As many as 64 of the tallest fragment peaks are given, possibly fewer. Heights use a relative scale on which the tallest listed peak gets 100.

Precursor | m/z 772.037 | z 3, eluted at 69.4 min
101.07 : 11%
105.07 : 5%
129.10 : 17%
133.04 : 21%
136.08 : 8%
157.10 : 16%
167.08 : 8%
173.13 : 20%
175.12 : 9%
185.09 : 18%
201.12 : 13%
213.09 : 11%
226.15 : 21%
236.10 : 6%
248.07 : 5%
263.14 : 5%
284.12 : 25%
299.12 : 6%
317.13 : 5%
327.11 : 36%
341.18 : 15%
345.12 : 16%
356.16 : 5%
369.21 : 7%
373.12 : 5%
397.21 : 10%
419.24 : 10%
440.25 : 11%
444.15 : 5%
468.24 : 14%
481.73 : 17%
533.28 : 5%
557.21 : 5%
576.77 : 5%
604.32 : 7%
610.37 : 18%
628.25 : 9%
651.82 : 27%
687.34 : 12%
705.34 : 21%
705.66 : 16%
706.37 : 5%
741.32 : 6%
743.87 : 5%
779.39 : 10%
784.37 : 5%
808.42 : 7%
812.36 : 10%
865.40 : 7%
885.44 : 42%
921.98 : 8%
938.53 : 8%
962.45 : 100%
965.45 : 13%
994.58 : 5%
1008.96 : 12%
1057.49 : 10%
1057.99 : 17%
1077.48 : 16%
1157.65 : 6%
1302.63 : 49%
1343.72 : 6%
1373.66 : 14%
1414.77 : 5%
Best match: LSPSC[Carbamidomethyl]PDALAPKDPC[Carbamidomethyl]TANPFR 99%
Formula: C99H156N28O32S2
Monoisotopic mass: 2313.0882 Da
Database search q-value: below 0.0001
Stretches of unproven order: L1-S2, P6-D7, P11-K12, C15-T16, P19-F20
Identified fragments: {"133.04": "imm(C(cam))", "157.10": "internal SP-CO", "167.08": "internal SP-H2O", "173.13": "a2", "175.12": "y1", "185.09": "internal SP", "201.12": "b2", "213.09": "internal PD", "226.15": "internal PK", "248.07": "internal SC[Carbamidomethyl]", "284.12": "internal PDA", "327.11": "internal PSC[Carbamidomethyl]-H2O", "341.18": "internal PKD", "345.12": "internal PSC[Carbamidomethyl]", "373.12": "internal C[Carbamidomethyl]PD", "397.21": "internal PDAL", "419.24": "y3", "444.15": "internal C[Carbamidomethyl]PDA", "468.24": "internal PDALA", "481.73": "y8 2+", "533.28": "y4", "557.21": "internal PSC[Carbamidomethyl]PD", "604.32": "y5", "651.82": "y11 2+", "687.34": "y12 2+", "743.87": "y13 2+", "779.39": "y14 2+", "865.40": "y7", "885.44": "y16 2+", "962.45": "y8", "965.45": "y17 2+", "1008.96": "y18 2+", "1057.49": "y19 2+", "1057.99": "y19 2+ isotope", "1077.48": "y9", "1302.63": "y11", "1373.66": "y12"}

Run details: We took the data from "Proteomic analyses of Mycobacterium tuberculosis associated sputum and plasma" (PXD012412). Species in the dataset: Mycobacterium tuberculosis and Homo sapiens. Recorded for this sample: extract: FASP tryptic digest. Enzyme: trypsin. Peptides were fragmented with HCD and the spectra were recorded on Q Exactive.